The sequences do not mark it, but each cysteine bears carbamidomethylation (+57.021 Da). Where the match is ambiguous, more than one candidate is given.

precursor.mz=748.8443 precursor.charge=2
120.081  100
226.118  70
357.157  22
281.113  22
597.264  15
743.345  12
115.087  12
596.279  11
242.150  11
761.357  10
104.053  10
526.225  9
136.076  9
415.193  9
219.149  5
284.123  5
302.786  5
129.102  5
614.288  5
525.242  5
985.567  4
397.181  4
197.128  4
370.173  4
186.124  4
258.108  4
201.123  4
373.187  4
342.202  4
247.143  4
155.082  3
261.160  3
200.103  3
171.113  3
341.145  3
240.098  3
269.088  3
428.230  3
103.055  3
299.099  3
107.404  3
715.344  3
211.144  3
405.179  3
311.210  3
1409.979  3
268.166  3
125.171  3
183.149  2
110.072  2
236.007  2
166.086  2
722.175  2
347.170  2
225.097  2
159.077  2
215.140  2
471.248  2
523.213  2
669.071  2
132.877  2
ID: QATGGQAFPQMVFD
Est. probability: 0.90
Also possible: none
Molecular formula: C66H97N17O21S
Precursor mass error: -1.7 ppm
Cleavages seen: 5 of 13
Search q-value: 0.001
Source protein: Elongation factor 2 (EFT1, P32324)
Position in protein: 786-799
Termini: one end was not made by the enzyme
Assignments:
120.081  100 Imm-F
226.118  70 int(PQ)
357.157  22 int(PQM)
281.113  22 y2
597.264  15 b7-NH3
743.345  12 b8-H2O
115.087  12 ?
596.279  11 b7-H2O
242.150  11 ?
761.357  10 b8
104.053  10 Imm-M
526.225  9 b6-NH3
136.076  9 ?
415.193  9 b5
219.149  5 int(VF-CO)
284.123  5 b3-NH3
302.786  5 ?
129.102  5 ?
614.288  5 b7
525.242  5 b6-H2O
985.567  4 ?
397.181  4 b5-H2O
197.128  4 ?
370.173  4 ?
186.124  4 ?
258.108  4 ?
201.123  4 ?
373.187  4 int(FPQ)
342.202  4 ?
247.143  4 int(VF)
155.082  3 ?
261.160  3 ?
200.103  3 b2
171.113  3 ?
341.145  3 b4-NH3
240.098  3 ?
269.088  3 ?
428.230  3 ?
103.055  3 ?
299.099  3 ?
107.404  3 ?
715.344  3 ?
211.144  3 ?
405.179  3 ?
311.210  3 ?
1409.979  3 ?
268.166  3 ?
125.171  3 ?
183.149  2 ?
110.072  2 ?
236.007  2 ?
166.086  2 ?
722.175  2 ?
347.170  2 int(QAF)
225.097  2 ?
159.077  2 int(TG)
215.140  2 ?
471.248  2 ?
523.213  2 ?
669.071  2 ?
132.877  2 ?

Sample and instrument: This one is from Saccharomyces cerevisiae. Sample details: medium: YPD. The proteins underwent trypsin digestion. For these measurements the instrument was Q Exactive HF.